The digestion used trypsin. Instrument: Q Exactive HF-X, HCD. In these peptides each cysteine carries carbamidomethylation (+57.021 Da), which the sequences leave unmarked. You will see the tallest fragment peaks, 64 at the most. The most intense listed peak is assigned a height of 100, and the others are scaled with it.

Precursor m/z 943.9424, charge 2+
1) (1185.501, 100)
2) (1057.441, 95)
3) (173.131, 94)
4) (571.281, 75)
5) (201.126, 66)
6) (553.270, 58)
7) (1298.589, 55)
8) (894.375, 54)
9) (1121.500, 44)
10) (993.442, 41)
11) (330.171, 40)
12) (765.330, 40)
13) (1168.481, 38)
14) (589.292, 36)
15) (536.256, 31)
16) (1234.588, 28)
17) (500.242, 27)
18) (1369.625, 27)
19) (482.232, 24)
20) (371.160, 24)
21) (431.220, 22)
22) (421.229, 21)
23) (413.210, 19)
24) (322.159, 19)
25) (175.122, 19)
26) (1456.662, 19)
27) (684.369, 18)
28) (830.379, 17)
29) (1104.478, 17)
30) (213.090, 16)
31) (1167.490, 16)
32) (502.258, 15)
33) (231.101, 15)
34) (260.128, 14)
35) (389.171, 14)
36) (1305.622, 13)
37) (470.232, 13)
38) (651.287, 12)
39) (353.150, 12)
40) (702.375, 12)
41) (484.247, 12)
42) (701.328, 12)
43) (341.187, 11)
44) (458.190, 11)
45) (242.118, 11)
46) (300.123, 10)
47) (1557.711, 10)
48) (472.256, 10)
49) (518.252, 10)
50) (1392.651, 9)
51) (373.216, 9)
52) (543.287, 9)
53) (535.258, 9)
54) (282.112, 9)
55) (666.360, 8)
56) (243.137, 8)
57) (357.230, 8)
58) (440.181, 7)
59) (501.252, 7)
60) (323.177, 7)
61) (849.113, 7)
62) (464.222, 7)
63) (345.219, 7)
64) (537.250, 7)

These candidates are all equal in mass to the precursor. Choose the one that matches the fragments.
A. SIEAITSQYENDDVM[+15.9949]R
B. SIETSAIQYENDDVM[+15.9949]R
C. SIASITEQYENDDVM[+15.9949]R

B, namely SIETSAIQYENDDVM[+15.9949]R. b and y ions matched in the spectrum: 13 for A, 19 for B and 11 for C.

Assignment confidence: 0.99
Ions assigned: 173.131: a2 | 175.122: y1 | 201.126: b2 | 213.090: int. ET-H2O | 231.101: int. ET | 242.118: int. TSA-H2O | 243.137: int. IE | 260.128: int. TSA | 322.159: y2 | 330.171: b3 | 357.230: y3-CH4SO | 373.216: int. TSAI | 389.171: int. ETSA | 413.210: b4-H2O | 421.229: y3 | 431.220: b4 | 472.256: y4-CH4SO | 500.242: b5-H2O | 518.252: b5 | 536.256: y4 | 571.281: b6-H2O | 589.292: b6 | 651.287: y5 | 684.369: b7-H2O | 701.328: y6-CH4SO | 702.375: b7 | 765.330: y6 | 830.379: y7-CH4SO | 894.375: y7 | 993.442: y8-CH4SO | 1057.441: y8 | 1121.500: y9-CH4SO | 1167.490: y9-H2O | 1168.481: y9-NH3 | 1185.501: y9 | 1234.588: y10-CH4SO | 1298.589: y10 | 1305.622: y11-CH4SO | 1369.625: y11 | 1392.651: y12-CH4SO | 1456.662: y12 | 1557.711: y13